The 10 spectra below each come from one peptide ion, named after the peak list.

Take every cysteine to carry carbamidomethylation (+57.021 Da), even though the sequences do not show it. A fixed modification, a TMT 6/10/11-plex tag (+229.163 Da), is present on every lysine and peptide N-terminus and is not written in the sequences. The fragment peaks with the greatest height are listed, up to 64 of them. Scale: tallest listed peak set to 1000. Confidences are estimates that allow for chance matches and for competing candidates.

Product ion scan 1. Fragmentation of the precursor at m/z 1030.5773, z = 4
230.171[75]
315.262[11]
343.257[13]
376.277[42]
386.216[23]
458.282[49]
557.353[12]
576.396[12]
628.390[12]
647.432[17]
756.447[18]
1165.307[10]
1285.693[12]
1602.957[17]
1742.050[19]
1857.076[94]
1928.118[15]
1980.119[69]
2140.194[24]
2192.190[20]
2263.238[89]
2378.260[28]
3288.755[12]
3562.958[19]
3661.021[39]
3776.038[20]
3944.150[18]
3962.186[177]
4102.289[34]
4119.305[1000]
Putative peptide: LDVAQISEISKVDAPDTFERPIYAGNAIATVK [strong]
Fragment annotation:
- parent, 4119.305
- b13, 1857.076
- y19, 2263.238
- cleaved tag, 230.171
- y16, 1980.119
- b2, 458.282
- y1, 376.277
- y20, 2378.260
- b16, 2140.194
- y18, 2192.190
- y29, 3562.958
- b12, 1742.050
- b5, 756.447
- y4, 647.432
- y13, 1602.957
- b14, 1928.118
- b1, 343.257
- b4, 628.390
- y3, 576.396
- b3, 557.353
- b26, 3288.755
- a1, 315.262

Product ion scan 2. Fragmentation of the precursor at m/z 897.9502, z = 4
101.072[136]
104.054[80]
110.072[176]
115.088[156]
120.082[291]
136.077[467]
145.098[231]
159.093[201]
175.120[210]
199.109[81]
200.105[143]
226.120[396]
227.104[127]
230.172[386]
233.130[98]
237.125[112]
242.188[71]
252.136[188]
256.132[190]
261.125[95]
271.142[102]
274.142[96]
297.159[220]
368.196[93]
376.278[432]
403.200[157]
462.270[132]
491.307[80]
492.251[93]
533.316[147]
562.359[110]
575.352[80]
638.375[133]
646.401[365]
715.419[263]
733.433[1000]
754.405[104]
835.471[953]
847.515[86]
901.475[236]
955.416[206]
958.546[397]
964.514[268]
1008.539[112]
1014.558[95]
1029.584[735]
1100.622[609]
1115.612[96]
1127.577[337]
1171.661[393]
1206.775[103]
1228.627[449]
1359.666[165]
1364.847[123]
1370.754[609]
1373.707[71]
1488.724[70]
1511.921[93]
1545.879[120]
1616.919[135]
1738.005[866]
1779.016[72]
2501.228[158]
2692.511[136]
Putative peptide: TTTLSPQAAAQAFVAGQNDGAMTYEPYLSTVR [very strong]
Fragment annotation:
- b5, 733.433
- y7, 835.471
- b8, 1029.584
- b9, 1100.622
- b12, 1370.754
- Imm-Y, 136.077
- y10, 1228.627
- b7, 958.546
- int(PQ), 226.120
- b10, 1171.661
- cleaved tag, 230.172
- b4, 646.401
- y9, 1127.577
- Imm-F, 120.082
- y8, 964.514
- b5-H2O, 715.419
- int(PQA), 297.159
- y1, 175.120
- y11, 1359.666
- b3, 533.316
- int(QA), 200.105
- Imm-Q, 101.072
- y4, 462.270
- int(EP), 227.104
- int(QAA), 271.142
- int(PY-CO), 233.130
- int(PY), 261.125
- int(PQAA), 368.196
- int(EP-CO), 199.109
- Imm-M, 104.054
- y5, 575.352

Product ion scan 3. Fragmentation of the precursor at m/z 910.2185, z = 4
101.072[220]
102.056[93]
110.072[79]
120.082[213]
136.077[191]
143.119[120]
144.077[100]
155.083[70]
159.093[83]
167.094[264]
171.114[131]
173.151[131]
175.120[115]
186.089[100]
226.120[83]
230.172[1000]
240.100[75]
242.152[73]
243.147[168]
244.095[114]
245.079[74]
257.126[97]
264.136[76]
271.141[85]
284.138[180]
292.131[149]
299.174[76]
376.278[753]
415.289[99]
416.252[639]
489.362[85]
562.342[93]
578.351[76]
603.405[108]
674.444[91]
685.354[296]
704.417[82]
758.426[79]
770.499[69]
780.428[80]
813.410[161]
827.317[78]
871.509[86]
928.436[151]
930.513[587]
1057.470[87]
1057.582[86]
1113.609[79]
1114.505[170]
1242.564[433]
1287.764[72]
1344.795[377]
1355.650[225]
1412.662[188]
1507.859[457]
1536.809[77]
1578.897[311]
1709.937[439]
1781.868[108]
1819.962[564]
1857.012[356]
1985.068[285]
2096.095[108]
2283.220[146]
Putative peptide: WPGDQDEGQIGLQQFMAYGKPEAAADK [very strong]
Fragment annotation:
- cleaved tag, 230.172
- y1, 376.278
- b1, 416.252
- y7, 930.513
- y10, 1507.859
- y12, 1709.937
- b9, 1242.564
- y9, 1344.795
- y13, 1857.012
- y11, 1578.897
- b4, 685.354
- y14, 1985.068
- b10, 1355.650
- Imm-Q, 101.072
- Imm-F, 120.082
- Imm-Y, 136.077
- b11, 1412.662
- b8, 1114.505
- b5, 813.410
- b6, 928.436
- int(AYG), 292.131
- y17, 2283.220
- int(IG), 171.114
- int(IG-CO), 143.119
- int(DQ), 244.095
- y15-NH3, 2096.095
- b14, 1781.868
- int(GQ), 186.089
- int(GK), 415.289
- int(QQ), 257.126
- Imm-E, 102.056
- y3, 562.342
- Imm-W, 159.093
- y5, 704.417
- y16++, 1113.609
- int(GQI), 299.174
- int(YGK), 578.351
- int(DE), 245.079
- int(QI), 242.152
- y8, 1287.764
- int(PG), 155.083

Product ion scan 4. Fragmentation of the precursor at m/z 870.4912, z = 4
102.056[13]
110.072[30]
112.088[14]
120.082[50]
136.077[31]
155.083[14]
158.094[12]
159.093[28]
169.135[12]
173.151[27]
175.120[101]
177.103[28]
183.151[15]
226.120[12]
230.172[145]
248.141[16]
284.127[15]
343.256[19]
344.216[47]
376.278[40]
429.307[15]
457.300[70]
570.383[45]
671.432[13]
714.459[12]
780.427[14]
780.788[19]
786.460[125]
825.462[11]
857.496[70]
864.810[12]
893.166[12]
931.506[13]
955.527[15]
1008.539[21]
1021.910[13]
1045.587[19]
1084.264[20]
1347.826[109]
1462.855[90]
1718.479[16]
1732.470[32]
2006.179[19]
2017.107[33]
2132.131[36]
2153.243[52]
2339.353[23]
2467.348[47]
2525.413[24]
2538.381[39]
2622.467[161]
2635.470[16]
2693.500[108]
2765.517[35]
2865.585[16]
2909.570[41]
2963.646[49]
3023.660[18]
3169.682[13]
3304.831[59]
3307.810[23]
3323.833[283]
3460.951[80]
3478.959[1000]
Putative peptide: NLLTDAPGESVFKADDKFEVVVLER [very strong]
Fragment annotation:
- parent, 3478.959
- y19, 2622.467
- cleaved tag, 230.172
- b5, 786.460
- y9, 1347.826
- y20, 2693.500
- y1, 175.120
- y10, 1462.855
- b2, 457.300
- b6, 857.496
- b24, 3304.831
- y14, 2153.243
- Imm-F, 120.082
- b21, 2963.646
- b1, 344.216
- b3, 570.383
- y22, 2909.570
- b16, 2132.131
- b19, 2765.517
- b15, 2017.107
- y18, 2525.413
- y16, 2339.353
- y13, 2006.179
- a2, 429.307
- int(DAP), 284.127
- b20+++, 955.527
- Imm-R-NH3, 112.088
- Imm-E, 102.056
- b4, 671.432
- y6, 714.459
- y1-NH3, 158.094
- int(APG), 226.120

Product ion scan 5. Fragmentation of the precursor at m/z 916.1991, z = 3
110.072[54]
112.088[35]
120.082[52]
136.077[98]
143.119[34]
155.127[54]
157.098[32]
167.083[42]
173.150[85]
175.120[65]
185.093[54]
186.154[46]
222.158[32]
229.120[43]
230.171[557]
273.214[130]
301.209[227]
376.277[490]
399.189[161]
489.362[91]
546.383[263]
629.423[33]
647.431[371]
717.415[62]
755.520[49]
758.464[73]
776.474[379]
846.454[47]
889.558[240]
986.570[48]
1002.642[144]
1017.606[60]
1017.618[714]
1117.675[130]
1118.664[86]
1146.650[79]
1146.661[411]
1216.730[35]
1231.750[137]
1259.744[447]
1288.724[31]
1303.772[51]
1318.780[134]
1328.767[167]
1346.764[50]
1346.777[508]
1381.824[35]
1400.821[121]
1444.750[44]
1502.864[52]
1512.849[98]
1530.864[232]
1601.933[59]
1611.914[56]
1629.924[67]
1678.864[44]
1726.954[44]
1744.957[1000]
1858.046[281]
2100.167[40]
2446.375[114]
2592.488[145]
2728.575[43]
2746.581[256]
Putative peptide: APKFDELSPSVDLLETGIK [very strong]
Fragment annotation:
- b12, 1744.957
- b5, 1017.618
- cleaved tag, 230.171
- b8, 1346.777
- y1, 376.277
- b7, 1259.744
- b6, 1146.661
- y5, 776.474
- y4, 647.431
- b13, 1858.046
- y3, 546.383
- parent, 2746.581
- y6, 889.558
- b10, 1530.864
- b1, 301.209
- b8-H2O, 1328.767
- int(PSVD), 399.189
- y7, 1002.642
- a7, 1231.750
- a8, 1318.780
- a1, 273.214
- y8, 1117.675
- y11, 1400.821
- y18, 2446.375
- b10-H2O, 1512.849
- y2, 489.362
- a6, 1118.664
- y5-H2O, 758.464
- b11, 1629.924
- int(PKFD), 717.415
- a11, 1601.933
- b11-H2O, 1611.914
- int(SP), 185.093
- a10, 1502.864
- Imm-F, 120.082
- y10, 1303.772
- b3, 755.520
- int(PKFDE), 846.454
- b12-H2O, 1726.954
- int(DL), 229.120
- int(SP-H2O), 167.083
- b15, 2100.167
- y9, 1216.730
- y4-H2O, 629.423
- int(SP-CO), 157.098

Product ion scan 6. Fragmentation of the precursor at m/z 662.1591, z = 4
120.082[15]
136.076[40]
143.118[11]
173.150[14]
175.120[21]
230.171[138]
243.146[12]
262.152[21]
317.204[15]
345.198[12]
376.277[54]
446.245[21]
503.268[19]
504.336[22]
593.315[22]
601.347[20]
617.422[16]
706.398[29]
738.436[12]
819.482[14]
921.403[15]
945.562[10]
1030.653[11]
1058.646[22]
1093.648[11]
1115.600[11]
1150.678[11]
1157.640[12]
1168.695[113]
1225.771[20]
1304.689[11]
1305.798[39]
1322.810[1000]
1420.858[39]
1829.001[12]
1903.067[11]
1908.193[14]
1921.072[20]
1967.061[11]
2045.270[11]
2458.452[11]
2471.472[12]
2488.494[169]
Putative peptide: AAAASPVAKPLKDTFNK [strong]
Fragment annotation:
- b10, 1322.810
- cleaved tag, 230.171
- y1, 376.277
- b10-NH3, 1305.798
- y8, 1420.858
- b5, 601.347
- b9, 1225.771
- Imm-F, 120.082
- b13, 1908.193
- y4, 738.436
- y12, 2045.270

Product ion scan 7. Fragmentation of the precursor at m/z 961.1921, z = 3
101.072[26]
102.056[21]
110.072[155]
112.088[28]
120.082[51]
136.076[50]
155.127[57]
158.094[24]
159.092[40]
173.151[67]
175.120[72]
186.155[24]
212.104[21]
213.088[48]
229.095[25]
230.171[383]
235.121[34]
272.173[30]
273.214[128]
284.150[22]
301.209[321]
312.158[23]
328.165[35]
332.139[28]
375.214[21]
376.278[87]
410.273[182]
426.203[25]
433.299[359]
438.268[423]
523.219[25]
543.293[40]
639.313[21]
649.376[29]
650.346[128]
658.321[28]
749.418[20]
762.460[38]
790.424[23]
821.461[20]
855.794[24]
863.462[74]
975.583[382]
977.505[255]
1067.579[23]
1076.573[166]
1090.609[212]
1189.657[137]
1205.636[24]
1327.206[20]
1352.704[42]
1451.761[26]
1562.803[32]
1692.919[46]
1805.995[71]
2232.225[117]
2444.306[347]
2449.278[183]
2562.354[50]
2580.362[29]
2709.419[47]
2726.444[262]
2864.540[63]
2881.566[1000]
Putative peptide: AHPDVNNVLLQVFDDGRLTDGK [very strong]
Fragment annotation:
- parent, 2881.566
- b2, 438.268
- cleaved tag, 230.171
- y7, 975.583
- y2, 433.299
- y20, 2444.306
- b1, 301.209
- b7, 977.505
- y8, 1090.609
- b20, 2449.278
- a2, 410.273
- b8, 1076.573
- Imm-H, 110.072
- b9, 1189.657
- a1, 273.214
- b4, 650.346
- y18, 2232.225
- y1, 376.278
- b6, 863.462
- y14, 1805.995
- Imm-F, 120.082
- int(PD), 213.088
- y13, 1692.919
- y10, 1352.704
- y5, 762.460
- int(VNN), 328.165
- int(HP), 235.121
- y12-NH3, 1562.803
- y4, 649.376
- Imm-R-NH3, 112.088
- Imm-Q, 101.072
- int(PDVN), 426.203
- int(NN), 229.095
- y9, 1205.636
- y12++, 790.424
- int(PDV), 312.158
- b5++, 375.214
- int(PDVNNV), 639.313
- b5, 749.418

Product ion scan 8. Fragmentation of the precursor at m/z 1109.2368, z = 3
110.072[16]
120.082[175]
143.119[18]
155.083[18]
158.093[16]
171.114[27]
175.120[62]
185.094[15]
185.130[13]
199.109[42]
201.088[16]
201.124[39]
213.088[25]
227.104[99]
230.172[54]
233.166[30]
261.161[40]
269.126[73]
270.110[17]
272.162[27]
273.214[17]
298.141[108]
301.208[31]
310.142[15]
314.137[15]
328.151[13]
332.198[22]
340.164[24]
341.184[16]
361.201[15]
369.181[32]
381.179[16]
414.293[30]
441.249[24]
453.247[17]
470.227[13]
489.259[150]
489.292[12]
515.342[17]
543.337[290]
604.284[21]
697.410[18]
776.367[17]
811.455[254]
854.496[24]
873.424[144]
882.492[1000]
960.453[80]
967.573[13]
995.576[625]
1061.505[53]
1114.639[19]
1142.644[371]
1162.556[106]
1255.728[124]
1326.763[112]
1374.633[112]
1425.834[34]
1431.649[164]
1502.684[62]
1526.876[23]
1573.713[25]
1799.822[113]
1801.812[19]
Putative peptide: ALEPGNALFLAVTPEAAGPDTTSPATDQWR [very strong]
Fragment annotation:
- b7, 882.492
- b8, 995.576
- b9, 1142.644
- b3, 543.337
- b6, 811.455
- Imm-F, 120.082
- y13, 1431.649
- y3, 489.259
- y7, 873.424
- b10, 1255.728
- y17, 1799.822
- b11, 1326.763
- y12, 1374.633
- int(PEA), 298.141
- y10, 1162.556
- int(EP), 227.104
- y8, 960.453
- int(PGN), 269.126
- y1, 175.120
- y14, 1502.684
- cleaved tag, 230.172
- y9, 1061.505
- int(TP), 199.109
- int(LF), 261.161
- int(VT), 201.124
- b12, 1425.834
- int(PEAA), 369.181
- b1, 301.208
- int(LF-CO), 233.166
- b2, 414.293
- int(AV), 171.114
- int(AVT), 272.162
- y15, 1573.713
- int(PD), 213.088
- int(PGNA), 340.164
- a7, 854.496
- b13, 1526.876
- int(ALF), 332.198
- y4, 604.284
- int(PG), 155.083
- int(AV-CO), 143.119
- b5, 697.410
- int(PGNAL), 453.247
- a3, 515.342
- a1, 273.214
- y6, 776.367
- int(GPD), 270.110
- int(EA), 201.088
- y1-NH3, 158.093
- int(PDT), 314.137
- y2, 361.201
- int(SP), 185.094
- int(TPE-H2O), 310.142
- a8, 967.573
- int(TPE), 328.151
- int(AL), 185.130

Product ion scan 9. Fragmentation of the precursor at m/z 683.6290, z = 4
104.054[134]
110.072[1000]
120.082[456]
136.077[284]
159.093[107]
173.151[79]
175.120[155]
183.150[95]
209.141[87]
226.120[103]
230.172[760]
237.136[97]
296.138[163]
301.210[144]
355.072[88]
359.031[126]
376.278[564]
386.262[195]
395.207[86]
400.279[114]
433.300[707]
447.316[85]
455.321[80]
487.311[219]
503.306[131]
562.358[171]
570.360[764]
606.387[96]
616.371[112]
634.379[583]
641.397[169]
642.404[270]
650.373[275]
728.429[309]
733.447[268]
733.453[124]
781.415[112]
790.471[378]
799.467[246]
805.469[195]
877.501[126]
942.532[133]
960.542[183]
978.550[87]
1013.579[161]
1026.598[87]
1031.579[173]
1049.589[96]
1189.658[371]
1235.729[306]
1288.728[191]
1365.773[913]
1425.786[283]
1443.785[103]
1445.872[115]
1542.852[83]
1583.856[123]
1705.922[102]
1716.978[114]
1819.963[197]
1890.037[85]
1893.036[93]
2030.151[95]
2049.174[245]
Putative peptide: AVSFVGSTAVGTHVYNLASAHGK [very strong]
Fragment annotation:
- Imm-H, 110.072
- y3, 570.360
- cleaved tag, 230.172
- y2, 433.300
- b4, 634.379
- y1, 376.278
- Imm-F, 120.082
- b6, 790.471
- y9, 1189.658
- y5, 728.429
- Imm-Y, 136.077
- y11, 1425.786
- b5, 733.447
- y6, 799.467
- b3, 487.311
- b16, 1819.963
- y10, 1288.728
- b8-H2O, 960.542
- b9-H2O, 1031.579
- y4, 641.397
- int(GTH), 296.138
- b1, 301.210
- b7, 877.501
- y13, 1583.856
- b2, 400.279
- b4-H2O, 616.371
- b13, 1443.785
- b15, 1705.922
- int(HV), 237.136
- b9, 1049.589
- a4, 606.387
- b8, 978.550
- y8, 1026.598
- int(HV-CO), 209.141
- int(VGTH), 395.207
- b14, 1542.852

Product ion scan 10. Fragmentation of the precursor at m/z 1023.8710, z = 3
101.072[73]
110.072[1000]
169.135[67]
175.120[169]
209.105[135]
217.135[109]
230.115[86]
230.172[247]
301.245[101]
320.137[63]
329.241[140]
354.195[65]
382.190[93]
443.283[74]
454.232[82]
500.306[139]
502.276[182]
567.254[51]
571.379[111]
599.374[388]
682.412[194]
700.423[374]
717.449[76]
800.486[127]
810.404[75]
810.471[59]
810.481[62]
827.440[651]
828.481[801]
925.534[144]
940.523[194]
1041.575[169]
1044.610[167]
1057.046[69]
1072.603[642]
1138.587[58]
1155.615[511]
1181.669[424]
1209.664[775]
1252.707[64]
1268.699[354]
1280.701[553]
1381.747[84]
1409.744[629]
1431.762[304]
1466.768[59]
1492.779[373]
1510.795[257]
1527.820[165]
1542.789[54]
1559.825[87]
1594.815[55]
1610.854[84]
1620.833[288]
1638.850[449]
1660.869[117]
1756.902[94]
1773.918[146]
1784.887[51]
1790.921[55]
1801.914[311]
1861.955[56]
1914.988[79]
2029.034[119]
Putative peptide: VNGVTQPFHAETQYINTIPVEQQAR [very strong]
Fragment annotation:
- Imm-H, 110.072
- b6, 828.481
- b9, 1209.664
- y7, 827.440
- b8, 1072.603
- b11, 1409.744
- b10, 1280.701
- y10, 1155.615
- b13, 1638.850
- a9, 1181.669
- b4, 599.374
- b5, 700.423
- b12-H2O, 1492.779
- y11, 1268.699
- b14, 1801.914
- y12, 1431.762
- b13-H2O, 1620.833
- b12, 1510.795
- cleaved tag, 230.172
- b5-H2O, 682.412
- y8, 940.523
- y4, 502.276
- y1, 175.120
- y9, 1041.575
- a8, 1044.610
- a14, 1773.918
- b7, 925.534
- b1, 329.241
- b3, 500.306
- int(HA), 209.105
- a6, 800.486
- b16, 2029.034
- y14, 1660.869
- a4, 571.379
- a1, 301.245
- int(PFH), 382.190
- y13, 1559.825
- int(TQ), 230.115
- a13, 1610.854
- a11, 1381.747
- int(PVEQ), 454.232
- b15, 1914.988
- b2, 443.283
- Imm-Q, 101.072
- b17-NH3++, 1057.046
- a10, 1252.707
- b6-H2O, 810.471
- y10-NH3, 1138.587
- y13-NH3, 1542.789
- b14-NH3, 1784.887

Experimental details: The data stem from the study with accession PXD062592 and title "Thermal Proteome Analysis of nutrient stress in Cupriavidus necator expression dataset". Sample source (organism): Cupriavidus necator H16. Digestion was done with trypsin. The data come from Q Exactive. Fragment peaks have been charge-reduced to 1+ wherever their charge could be determined.